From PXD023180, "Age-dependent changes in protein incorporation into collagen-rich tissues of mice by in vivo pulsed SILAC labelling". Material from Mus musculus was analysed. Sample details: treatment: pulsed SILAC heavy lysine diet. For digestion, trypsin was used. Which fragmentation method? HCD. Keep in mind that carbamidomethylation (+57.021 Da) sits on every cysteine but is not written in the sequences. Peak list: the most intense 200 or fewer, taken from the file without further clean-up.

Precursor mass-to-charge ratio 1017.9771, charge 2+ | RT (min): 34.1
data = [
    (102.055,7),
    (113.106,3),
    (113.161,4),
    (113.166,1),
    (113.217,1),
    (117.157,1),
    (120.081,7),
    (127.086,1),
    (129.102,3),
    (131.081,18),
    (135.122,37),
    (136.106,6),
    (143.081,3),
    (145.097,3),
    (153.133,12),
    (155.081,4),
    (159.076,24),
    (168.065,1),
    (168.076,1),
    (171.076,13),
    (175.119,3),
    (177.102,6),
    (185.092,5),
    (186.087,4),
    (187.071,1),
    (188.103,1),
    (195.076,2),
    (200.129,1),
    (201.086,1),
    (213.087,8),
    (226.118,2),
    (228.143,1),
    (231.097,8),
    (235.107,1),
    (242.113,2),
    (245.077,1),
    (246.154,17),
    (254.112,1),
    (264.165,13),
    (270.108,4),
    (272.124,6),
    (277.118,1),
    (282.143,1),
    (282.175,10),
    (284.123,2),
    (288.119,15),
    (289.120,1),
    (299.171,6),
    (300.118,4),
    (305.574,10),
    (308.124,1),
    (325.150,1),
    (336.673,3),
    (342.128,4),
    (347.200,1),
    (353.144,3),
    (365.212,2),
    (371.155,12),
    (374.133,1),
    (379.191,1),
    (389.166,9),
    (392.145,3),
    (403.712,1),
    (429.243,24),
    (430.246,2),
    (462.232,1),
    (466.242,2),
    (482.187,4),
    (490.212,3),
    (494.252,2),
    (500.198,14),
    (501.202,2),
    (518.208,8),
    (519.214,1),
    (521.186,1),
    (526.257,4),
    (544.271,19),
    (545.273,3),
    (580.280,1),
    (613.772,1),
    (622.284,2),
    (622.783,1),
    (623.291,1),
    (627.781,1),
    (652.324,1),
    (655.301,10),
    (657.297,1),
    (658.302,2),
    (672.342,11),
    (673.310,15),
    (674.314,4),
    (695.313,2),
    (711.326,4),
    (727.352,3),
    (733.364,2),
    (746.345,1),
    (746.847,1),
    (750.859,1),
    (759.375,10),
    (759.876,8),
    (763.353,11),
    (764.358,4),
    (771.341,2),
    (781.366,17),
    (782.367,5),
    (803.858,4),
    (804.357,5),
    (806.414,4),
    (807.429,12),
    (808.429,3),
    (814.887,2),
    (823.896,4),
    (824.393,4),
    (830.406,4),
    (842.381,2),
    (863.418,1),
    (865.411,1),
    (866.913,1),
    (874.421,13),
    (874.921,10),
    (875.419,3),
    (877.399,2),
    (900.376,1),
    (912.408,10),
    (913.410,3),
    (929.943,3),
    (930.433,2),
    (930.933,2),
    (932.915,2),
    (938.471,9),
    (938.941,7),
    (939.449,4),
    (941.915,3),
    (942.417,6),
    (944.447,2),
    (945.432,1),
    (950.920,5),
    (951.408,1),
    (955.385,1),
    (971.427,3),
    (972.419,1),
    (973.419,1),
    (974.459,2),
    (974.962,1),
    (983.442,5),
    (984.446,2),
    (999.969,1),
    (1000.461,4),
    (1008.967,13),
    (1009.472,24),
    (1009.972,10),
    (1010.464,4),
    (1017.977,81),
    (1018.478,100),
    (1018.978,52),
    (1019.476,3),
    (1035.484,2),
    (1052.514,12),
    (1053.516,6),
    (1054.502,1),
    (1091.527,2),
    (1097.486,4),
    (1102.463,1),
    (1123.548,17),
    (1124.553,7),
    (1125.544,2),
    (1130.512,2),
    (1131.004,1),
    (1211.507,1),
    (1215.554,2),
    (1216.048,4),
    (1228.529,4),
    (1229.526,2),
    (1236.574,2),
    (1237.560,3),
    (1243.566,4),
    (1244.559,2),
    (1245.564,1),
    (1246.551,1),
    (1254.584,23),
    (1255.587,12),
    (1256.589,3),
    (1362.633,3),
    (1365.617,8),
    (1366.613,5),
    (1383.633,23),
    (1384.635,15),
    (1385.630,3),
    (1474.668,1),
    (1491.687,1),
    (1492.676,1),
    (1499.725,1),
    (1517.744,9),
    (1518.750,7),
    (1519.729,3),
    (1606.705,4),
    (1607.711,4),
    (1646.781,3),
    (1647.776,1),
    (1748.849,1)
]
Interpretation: SAETEK[Label:13C(6)]EMANMK[Label:13C(6)]EDFEK[Label:13C(6)] (high)
Mods: a heavy SILAC label on K6, a heavy SILAC label on K12 and a heavy SILAC label on K17 | Elemental formula: C65[13C]18H133N21O33S2 | Monoisotopic mass: 2033.9420 Da | Error: -1.2 ppm | Explained intensity: 80% | Bond coverage: 16 of 16 | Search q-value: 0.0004 | Source protein: Myosin-4 (Myh4, Q5SX39) | Observed mass: 2033.940 Da | Order not shown by the fragments: none
Fragment assignments: 1018.48 [p²⁺ M+1]; 1017.98 [p²⁺]; 1018.98 [p²⁺ M+2]; 135.12 [y1-H2O]; 429.24 [y3]; 159.08 [b2]; 1009.47 [p-NH3²⁺]; 1254.58 [y10]; 1383.63 [y11]; 544.27 [y4]; 131.08 [a2]; 1123.55 [y9]; 781.37 [b7]; 673.31 [y5]; 1384.64 [y11 M+1]; 288.12 [b3]; 500.20 [b5-H2O]; 264.17 [y2-H2O]; 874.42 [y14²⁺]; 1008.97 [p-H2O²⁺]; 1255.59 [y10 M+1]; 153.13 [y1]; 1052.51 [y8]; 371.16 [b4-H2O]; 807.43 [y6]; 763.35 [b7-H2O]; 1009.97 [p-NH3²⁺ M+1]; 282.18 [y2]; 912.41 [b8]; 655.30 [y5-H2O]; 759.38 [y12²⁺]; 874.92 [y14²⁺ M+1]; 938.47 [y7]; 389.17 [b4]; 1517.74 [y12]; 213.09 [int(ET-H2O)]; 759.88 [y12²⁺ M+1]; 518.21 [b5]; 231.10 [int(ET)]; 1365.62 [y11-H2O]; 120.08 [F immonium]; 1518.75 [y12 M+1]; 1124.55 [y9 M+1]; 938.94 [y15²⁺]; 102.06 [E immonium]; 136.11 [y1-NH3]; 942.42 [b16²⁺ M+1]; 1053.52 [y8 M+1]; 804.36 [b14²⁺ M+1]; 983.44 [b9]; 1366.61 [y11-H2O M+1]; 782.37 [b7 M+1]; 803.86 [b14²⁺]; 1606.71 [b14]; 823.90 [y13²⁺]; 1228.53 [b11]; 526.26 [y4-H2O]; 674.31 [y5 M+1]; 939.45 [y15²⁺ M+1]; 764.36 [b7-H2O M+1]; 1097.49 [b10]; 1607.71 [b14 M+1]; 270.11 [b3-H2O]; 186.09 [int(AN)]; 824.39 [y13²⁺ M+1]; 875.42 [y14²⁺ M+2]; 490.21 [a5]; 392.15 [int(EDF)]; 1256.59 [y10 M+2]; 913.41 [b8 M+1]; 1362.63 [b12]; 1237.56 [y10-NH3]; 545.27 [y4 M+1]; 808.43 [y6 M+1]; 929.94 [y15-H2O²⁺]; 941.92 [b16²⁺]; 1646.78 [y13]; 1385.63 [y11 M+2]; 1019.48 [p²⁺ M+3]; 365.21 [int(TEK[Label:13C(6)])]; 984.45 [b9 M+1]; 430.25 [y3 M+1]; 974.46 [y16²⁺]; 930.43 [y15-NH3²⁺]; 494.25 [int(ETEK[Label:13C(6)])]; 501.20 [b5-H2O M+1]; 930.93 [y15-NH3²⁺ M+1]; 1229.53 [b11 M+1]; 877.40 [b15²⁺]; 814.89 [y13-H2O²⁺]; 1035.48 [y8-NH3]; 466.24 [int(K[Label:13C(6)]EMA)]; 1236.57 [y10-H2O]; 932.92 [b16-H2O²⁺]; 1474.67 [b13-NH3]; 379.19 [int(K[Label:13C(6)]ED)]; 1491.69 [b13]; 347.20 [int(TEK[Label:13C(6)]-H2O)]; 374.13 [int(EDF-H2O)]; 1211.51 [b11-NH3]; 245.08 [int(ED)]; 746.35 [b13²⁺]; 974.96 [y16²⁺ M+1]; 201.09 [int(AE)]; 289.12 [b3 M+1]; 750.86 [y12-NH3²⁺]; 519.21 [b5 M+1]; 652.32 [b6]; 746.85 [b13²⁺ M+1]; 1499.73 [y12-H2O]; 865.41 [y14-H2O²⁺]; 277.12 [int(FE)]; 521.19 [int(EDFE)]; 1647.78 [y13 M+1]